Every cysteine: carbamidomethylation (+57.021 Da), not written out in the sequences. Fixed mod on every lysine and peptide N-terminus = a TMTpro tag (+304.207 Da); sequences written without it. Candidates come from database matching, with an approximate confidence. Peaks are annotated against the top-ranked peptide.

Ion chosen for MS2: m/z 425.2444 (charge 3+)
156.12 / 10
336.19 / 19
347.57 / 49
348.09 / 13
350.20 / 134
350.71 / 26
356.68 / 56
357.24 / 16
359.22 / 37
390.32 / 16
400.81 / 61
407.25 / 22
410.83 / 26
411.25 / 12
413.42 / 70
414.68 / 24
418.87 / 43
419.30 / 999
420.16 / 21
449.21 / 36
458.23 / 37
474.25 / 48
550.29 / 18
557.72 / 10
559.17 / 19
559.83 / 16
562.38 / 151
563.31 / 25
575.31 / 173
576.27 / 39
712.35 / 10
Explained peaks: 350.20 [b4 2+] | 356.68 [y6 2+] | 359.22 [y3] | 400.81 [b5 2+] | 413.42 [y7 2+] | 419.30 [prec-H2O 3+] | 449.21 [b2] | 458.23 [b6 2+] | 474.25 [y4] | 562.38 [b3] | 563.31 [b3 13C] | 575.31 [y5] | 576.27 [y5 13C] | 712.35 [y6]
Candidate: GSLHTDIAR, 0.99
Formula: C48[13C]7H93N15[15N]2O17; Mass error: +0.2 ppm; Share of listed intensity explained: 84%; Bonds covered: 5 of 8; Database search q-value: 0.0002; Protein match: Putative dipeptidase (KY5_3220c, A0A291Q9J8); Organism: Streptomyces formicae; Neutral mass: 1272.711 Da; Order not fixed by the main ion series: G1-S2, I7-R9

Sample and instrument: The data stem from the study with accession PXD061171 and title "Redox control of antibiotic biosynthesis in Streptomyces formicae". The analysed material came from Streptomyces formicae. Sample conditions: material: whole-cell biomass; medium: SFM agar; time: 5 days growth. Digestion of the proteins employed trypsin. Instrument: Orbitrap Eclipse, CID. Fragments were measured at unit resolution, so match them within 0.5 m/z.